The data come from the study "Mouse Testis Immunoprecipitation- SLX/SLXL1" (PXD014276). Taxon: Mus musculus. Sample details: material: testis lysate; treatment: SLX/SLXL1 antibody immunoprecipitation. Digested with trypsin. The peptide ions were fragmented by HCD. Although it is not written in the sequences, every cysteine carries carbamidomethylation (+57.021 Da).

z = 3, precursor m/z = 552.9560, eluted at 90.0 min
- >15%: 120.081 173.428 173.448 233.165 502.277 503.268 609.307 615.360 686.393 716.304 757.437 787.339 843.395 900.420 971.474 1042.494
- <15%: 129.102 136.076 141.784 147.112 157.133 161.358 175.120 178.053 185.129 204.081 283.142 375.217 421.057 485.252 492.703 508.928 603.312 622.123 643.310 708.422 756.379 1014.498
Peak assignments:
787.339	b7
757.437	y7
716.304	b6
686.393	y6
502.277	y4
615.360	y5
900.420	b8
971.474	b9
1042.494	b10
485.252	y4-NH3
185.129	internal-AI
157.133	internal-AI-CO
175.120	y1
First choice: MERPSDAIAALQQAR
Assignment confidence: secure
Mods: none; Formula: C68H117N23O23S; Monoisotopic mass: 1655.8413 Da; Error: +2.9 ppm; Bond coverage: 7 of 14; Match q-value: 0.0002; Source protein: Tetratricopeptide repeat protein 21B (Ttc21b, Q0HA38); Protein positions: 843-857; Order not fixed by the main ion series: M1-D6, Q12-A14